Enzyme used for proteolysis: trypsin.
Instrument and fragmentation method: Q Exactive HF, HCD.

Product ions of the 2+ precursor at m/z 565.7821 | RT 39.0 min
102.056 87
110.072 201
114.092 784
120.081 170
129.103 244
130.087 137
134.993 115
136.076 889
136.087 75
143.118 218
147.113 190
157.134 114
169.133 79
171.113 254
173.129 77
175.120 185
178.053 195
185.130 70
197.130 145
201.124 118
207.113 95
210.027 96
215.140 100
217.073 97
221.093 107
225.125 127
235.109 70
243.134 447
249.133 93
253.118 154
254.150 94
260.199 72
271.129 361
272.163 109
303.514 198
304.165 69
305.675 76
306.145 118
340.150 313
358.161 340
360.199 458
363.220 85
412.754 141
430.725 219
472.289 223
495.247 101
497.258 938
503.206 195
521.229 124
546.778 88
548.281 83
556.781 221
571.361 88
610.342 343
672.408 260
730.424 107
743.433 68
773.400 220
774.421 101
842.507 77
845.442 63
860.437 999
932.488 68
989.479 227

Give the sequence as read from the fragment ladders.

The 2+ precursor at m/z 565.7821 corresponds to a neutral mass of 1129.550 Da.

Take water plus a proton (19.018) as the start and read the y series from the C-terminus:
y1 175.120: +156.102 = R
y 360.199: +185.079 = a gap (could be A + N, or G + Q, in either order)
y 497.258: +137.059 = H
y 610.342: +113.084 = L/I
y 773.400: +163.058 = Y
y 860.437: +87.037 = S
y 989.479: +129.042 = E
From the final y ion to the whole peptide (MH+): 141.08 = V with the terminal +42.01

From a start of one proton (1.007), the b ions read from the N-terminal end:
b 271.129: +270.122 = unidentified residues
b 358.161: +87.032 = S
b 521.229: +163.068 = Y

What the steps support is (ac)-VESYLH[185.079]R; they leave the rest open. Each L may be isoleucine.

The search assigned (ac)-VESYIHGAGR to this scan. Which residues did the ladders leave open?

GAG weighs 185.080, for the gap of 185.079.
Calculated mass 1129.552 Da; observed 1129.550 Da.

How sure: strong, 85%
Peak labels:
175.12 y1
360.20 y4
497.26 y5
249.13 y5++
610.34 y6
305.68 y6++
773.40 y7
860.44 y8
430.73 y8++
989.48 y9
495.25 y9++
271.13 b2
358.16 b3
521.23 b4
253.12 b2-H2O
340.15 b3-H2O
114.09 a1
243.13 a2
556.78 p-H2O++
102.06 Imm-E
110.07 Imm-H
136.08 Imm-Y